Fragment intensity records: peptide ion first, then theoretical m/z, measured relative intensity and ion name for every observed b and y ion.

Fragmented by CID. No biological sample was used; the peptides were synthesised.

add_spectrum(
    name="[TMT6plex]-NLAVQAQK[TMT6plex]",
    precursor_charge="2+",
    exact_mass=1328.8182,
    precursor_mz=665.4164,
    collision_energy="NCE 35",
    peakList={344.213: (589, "b(1)"), 376.276: (579, "y(1)"), 457.297: (619, "b(2)"), 493.813: (40, "y(7)^2+"), 504.334: (400, "y(2)"), 528.334: (999, "b(3)"), 575.371: (619, "y(3)"), 627.403: (789, "b(4)"), 703.430: (749, "y(4)"), 755.461: (500, "b(5)"), 802.498: (739, "y(5)"), 826.498: (300, "b(6)"), 873.536: (799, "y(6)"), 954.557: (240, "b(7)"), 986.620: (360, "y(7)")}
)

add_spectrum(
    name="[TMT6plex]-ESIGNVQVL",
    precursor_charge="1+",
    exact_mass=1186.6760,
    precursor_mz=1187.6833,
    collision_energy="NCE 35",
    peakList={359.213: (20, "b(1)"), 446.245: (50, "b(2)"), 559.329: (90, "b(3)"), 616.350: (60, "b(4)"), 730.393: (340, "b(5)"), 829.478: (450, "y(8)"), 957.520: (749, "b(7)"), 1056.589: (999, "b(8)")}
)

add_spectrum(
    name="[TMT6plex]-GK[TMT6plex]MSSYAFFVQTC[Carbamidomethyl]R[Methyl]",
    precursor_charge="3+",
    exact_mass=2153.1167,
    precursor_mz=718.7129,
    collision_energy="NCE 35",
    peakList={287.192: (10, "b(1)"), 322.728: (60, "b(2)^2+"), 349.165: (30, "y(2)"), 388.249: (50, "b(3)^2+"), 412.708: (10, "y(6)^2+"), 431.765: (110, "b(4)^2+"), 450.213: (90, "y(3)"), 475.281: (210, "b(5)^2+"), 486.242: (10, "y(7)^2+"), 556.812: (639, "b(6)^2+"), 578.271: (400, "y(4)"), 592.331: (709, "b(7)^2+"), 603.292: (30, "y(9)^2+"), 644.450: (60, "b(2)"), 646.808: (30, "y(10)^2+"), 665.865: (999, "b(8)^2+"), 677.340: (410, "y(5)"), 690.324: (180, "y(11)^2+"), 739.399: (769, "b(9)^2+"), 775.490: (60, "b(3)"), 788.934: (480, "b(10)^2+"), 824.408: (370, "y(6)"), 852.963: (290, "b(11)^2+"), 862.522: (20, "b(4)"), 903.487: (70, "b(12)^2+"), 934.473: (30, "y(13)^2+"), 949.554: (20, "b(5)"), 971.477: (310, "y(7)"), 983.502: (70, "b(13)^2+"), 1042.514: (190, "y(8)"), 1112.617: (50, "b(6)"), 1183.655: (60, "b(7)"), 1205.577: (80, "y(9)"), 1292.609: (40, "y(10)"), 1330.723: (40, "b(8)"), 1379.641: (30, "y(11)"), 1477.791: (40, "b(9)"), 1576.860: (10, "b(10)")}
)

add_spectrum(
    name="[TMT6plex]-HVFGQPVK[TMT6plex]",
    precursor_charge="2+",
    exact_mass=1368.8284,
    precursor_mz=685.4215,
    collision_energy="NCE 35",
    peakList={335.697: (10, "b(4)^2+"), 367.229: (559, "b(1)"), 376.276: (400, "y(1)"), 448.253: (20, "b(6)^2+"), 466.298: (500, "b(2)"), 475.344: (50, "y(2)"), 497.787: (20, "b(7)^2+"), 572.397: (999, "y(3)"), 613.366: (300, "b(3)"), 670.387: (230, "b(4)"), 700.456: (50, "y(4)"), 757.477: (470, "y(5)"), 798.446: (729, "b(5)"), 895.499: (50, "b(6)"), 904.545: (869, "y(6)"), 994.567: (190, "b(7)"), 1003.614: (539, "y(7)")}
)

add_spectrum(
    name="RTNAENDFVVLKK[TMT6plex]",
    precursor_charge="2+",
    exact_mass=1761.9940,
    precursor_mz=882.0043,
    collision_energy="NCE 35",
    peakList={376.276: (140, "y(1)"), 474.712: (30, "b(8)^2+"), 572.279: (10, "b(5)"), 617.455: (50, "y(3)"), 716.523: (140, "y(4)"), 753.430: (10, "y(11)^2+"), 803.954: (30, "y(12)^2+"), 815.592: (500, "y(5)"), 948.417: (999, "b(8)"), 1047.485: (200, "b(9)"), 1146.554: (50, "b(10)"), 1387.733: (80, "b(12)"), 1505.853: (10, "y(11)"), 1606.900: (170, "y(12)")}
)

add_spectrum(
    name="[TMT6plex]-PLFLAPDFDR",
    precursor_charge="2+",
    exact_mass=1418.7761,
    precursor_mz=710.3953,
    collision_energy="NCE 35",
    peakList={290.146: (10, "y(2)"), 327.223: (10, "b(1)"), 437.214: (999, "y(3)"), 440.307: (320, "b(2)"), 490.745: (20, "y(8)^2+"), 547.287: (40, "y(9)^2+"), 552.241: (40, "y(4)"), 587.375: (549, "b(3)"), 649.294: (270, "y(5)"), 700.460: (380, "b(4)"), 720.331: (210, "y(6)"), 771.497: (889, "b(5)"), 833.415: (330, "y(7)"), 868.549: (10, "b(6)"), 980.484: (310, "y(8)"), 983.576: (929, "b(7)"), 1093.568: (90, "y(9)"), 1130.645: (30, "b(8)"), 1245.672: (400, "b(9)")}
)

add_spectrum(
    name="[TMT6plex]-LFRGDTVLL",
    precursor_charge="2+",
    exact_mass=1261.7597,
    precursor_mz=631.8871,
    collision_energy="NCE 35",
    peakList={245.186: (40, "y(2)"), 343.254: (40, "b(1)"), 409.740: (579, "b(5)^2+"), 460.264: (140, "b(6)^2+"), 490.323: (30, "b(2)"), 509.798: (430, "b(7)^2+"), 566.340: (999, "b(8)^2+"), 646.424: (20, "b(3)"), 773.452: (10, "y(7)"), 818.472: (40, "b(5)"), 919.520: (40, "b(6)"), 920.520: (70, "y(8)"), 1018.588: (170, "b(7)"), 1131.672: (40, "b(8)")}
)

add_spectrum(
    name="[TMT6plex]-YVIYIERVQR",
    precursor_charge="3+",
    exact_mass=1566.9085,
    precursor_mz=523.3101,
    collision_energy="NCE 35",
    peakList={175.119: (160, "y(1)"), 279.677: (320, "y(4)^2+"), 303.178: (70, "y(2)"), 344.198: (20, "y(5)^2+"), 393.234: (130, "b(1)"), 400.741: (30, "y(6)^2+"), 402.246: (200, "y(3)"), 482.272: (60, "y(7)^2+"), 492.302: (410, "b(2)"), 538.814: (70, "y(8)^2+"), 558.347: (50, "y(4)"), 583.842: (330, "b(7)^2+"), 588.348: (140, "y(9)^2+"), 605.386: (709, "b(3)"), 633.376: (70, "b(8)^2+"), 687.390: (30, "y(5)"), 697.406: (999, "b(9)^2+"), 768.449: (460, "b(4)"), 800.474: (20, "y(6)"), 881.533: (90, "b(5)"), 963.537: (10, "y(7)"), 1010.576: (120, "b(6)")}
)

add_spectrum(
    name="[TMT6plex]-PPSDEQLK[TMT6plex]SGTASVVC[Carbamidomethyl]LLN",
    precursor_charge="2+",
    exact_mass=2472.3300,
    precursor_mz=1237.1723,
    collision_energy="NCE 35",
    peakList={626.335: (380, "b(4)"), 717.396: (20, "y(6)"), 720.909: (30, "b(9)^2+"), 739.416: (10, "y(12)^2+"), 749.419: (30, "b(10)^2+"), 755.377: (60, "b(5)"), 799.943: (130, "b(11)^2+"), 804.428: (10, "y(7)"), 835.462: (190, "b(12)^2+"), 859.987: (20, "y(14)^2+"), 875.466: (20, "y(8)"), 878.978: (290, "b(13)^2+"), 883.436: (60, "b(6)"), 928.512: (599, "b(14)^2+"), 976.513: (40, "y(9)"), 978.046: (999, "b(15)^2+"), 996.520: (120, "b(7)"), 1025.538: (40, "y(17)^2+"), 1033.535: (30, "y(10)"), 1058.061: (430, "b(16)^2+"), 1074.064: (40, "y(18)^2+"), 1114.604: (500, "b(17)^2+"), 1120.567: (50, "y(11)"), 1171.146: (639, "b(18)^2+"), 1353.778: (150, "b(8)"), 1440.810: (60, "b(9)"), 1477.825: (40, "y(12)"), 1497.831: (30, "b(10)"), 1590.909: (20, "y(13)"), 1598.879: (70, "b(11)"), 1669.916: (60, "b(12)"), 1756.948: (20, "b(13)"), 1848.010: (100, "y(15)"), 1856.017: (50, "b(14)"), 1955.085: (40, "b(15)")}
)

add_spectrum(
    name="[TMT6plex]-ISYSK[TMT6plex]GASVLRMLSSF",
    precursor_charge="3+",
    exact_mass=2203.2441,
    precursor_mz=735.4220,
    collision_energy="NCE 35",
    peakList={253.118: (37, "y(2)"), 343.254: (204, "b(1)"), 430.286: (74, "b(2)"), 453.234: (19, "y(4)"), 519.323: (185, "b(5)^2+"), 520.284: (19, "y(9)^2+"), 547.834: (130, "b(6)^2+"), 583.353: (204, "b(7)^2+"), 584.275: (74, "y(5)"), 593.350: (55, "b(3)"), 626.869: (314, "b(8)^2+"), 676.403: (500, "b(9)^2+"), 680.382: (462, "b(4)"), 740.376: (19, "y(6)"), 762.942: (111, "y(12)^2+"), 806.458: (222, "y(13)^2+"), 810.995: (92, "b(11)^2+"), 853.460: (74, "y(7)"), 876.516: (55, "b(12)^2+"), 887.990: (204, "y(14)^2+"), 931.506: (999, "y(15)^2+"), 933.058: (462, "b(13)^2+"), 952.528: (111, "y(8)"), 976.574: (111, "b(14)^2+"), 1020.090: (37, "b(15)^2+"), 1037.640: (19, "b(5)"), 1039.560: (130, "y(9)"), 1110.598: (37, "y(10)"), 1167.619: (111, "y(11)")}
)

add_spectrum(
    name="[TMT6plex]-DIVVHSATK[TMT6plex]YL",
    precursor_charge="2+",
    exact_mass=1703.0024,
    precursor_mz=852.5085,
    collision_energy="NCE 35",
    peakList={345.197: (380, "b(1)"), 458.281: (400, "b(2)"), 524.803: (40, "y(7)^2+"), 557.350: (749, "b(3)"), 574.337: (30, "y(8)^2+"), 623.871: (20, "y(9)^2+"), 652.423: (110, "y(3)"), 656.418: (749, "b(4)"), 680.414: (140, "y(10)^2+"), 705.429: (759, "b(9)^2+"), 753.471: (230, "y(4)"), 786.961: (819, "b(10)^2+"), 793.477: (320, "b(5)"), 824.508: (280, "y(5)"), 880.509: (150, "b(6)"), 911.540: (699, "y(6)"), 951.546: (70, "b(7)"), 1048.599: (999, "y(7)"), 1052.594: (40, "b(8)"), 1147.667: (569, "y(8)"), 1246.736: (280, "y(9)"), 1359.820: (140, "y(10)")}
)